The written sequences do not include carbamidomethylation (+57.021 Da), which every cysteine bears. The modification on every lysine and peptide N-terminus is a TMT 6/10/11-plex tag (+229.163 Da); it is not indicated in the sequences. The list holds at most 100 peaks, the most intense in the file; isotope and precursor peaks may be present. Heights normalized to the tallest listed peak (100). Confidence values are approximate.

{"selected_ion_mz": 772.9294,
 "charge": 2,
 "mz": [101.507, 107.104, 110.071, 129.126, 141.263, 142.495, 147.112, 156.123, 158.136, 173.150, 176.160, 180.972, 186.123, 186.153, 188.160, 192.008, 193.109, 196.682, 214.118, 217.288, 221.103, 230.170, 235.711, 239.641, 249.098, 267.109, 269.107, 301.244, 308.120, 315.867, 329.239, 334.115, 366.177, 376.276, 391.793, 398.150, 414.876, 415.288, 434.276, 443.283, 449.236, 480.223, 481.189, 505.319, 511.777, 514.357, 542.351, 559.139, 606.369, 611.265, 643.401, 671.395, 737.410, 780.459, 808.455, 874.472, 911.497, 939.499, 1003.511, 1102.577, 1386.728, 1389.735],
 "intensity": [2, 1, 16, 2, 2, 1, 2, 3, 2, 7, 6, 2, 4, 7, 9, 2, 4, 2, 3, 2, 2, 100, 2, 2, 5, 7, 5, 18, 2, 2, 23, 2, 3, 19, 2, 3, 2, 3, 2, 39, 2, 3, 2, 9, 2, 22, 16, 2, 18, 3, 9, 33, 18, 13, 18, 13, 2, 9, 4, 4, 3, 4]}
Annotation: 376.276: y1 +K, 505.319: y2 +E, 606.369: y3 +T, 737.410: y4 +M, 874.472: y5 +H, 1003.511: y6 +E, 1102.577: y7 +V, 329.239: b1 +V, 443.283: b2 +N, 542.351: b3 +V, 671.395: b4 +E, 808.455: b5 +H, 939.499: b6 +M, 301.244: a1, 415.288: a2, 514.357: a3, 643.401: a4, 780.459: a5, 911.497: a6, 186.123: int. NV-CO, 214.118: int. NV, 249.098: int. EH-H2O, 267.109: int. EH, 269.107: int. HM, 366.177: int. VEH, 398.150: int. EHM, 480.223: int. NVEH, 110.071: imm. H, 230.170: cleaved tag, 129.126: reporter
Suggested sequence: VNVEHMTEK
Conf.: 99%
Modified residues: only the fixed ones; Molecular formula: C61[13C]8H115N15[15N]2O20S; Bond coverage: 8 of 8; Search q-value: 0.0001; Protein match: ATP-dependent 6-phosphofructokinase, liver type (PFKL, P17858)

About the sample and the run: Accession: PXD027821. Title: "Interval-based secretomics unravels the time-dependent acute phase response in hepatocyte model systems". Sample source (organism): Homo sapiens. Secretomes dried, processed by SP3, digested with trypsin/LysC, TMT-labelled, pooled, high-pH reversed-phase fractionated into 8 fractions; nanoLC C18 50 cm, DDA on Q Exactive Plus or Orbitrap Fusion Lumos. Protease used: trypsin.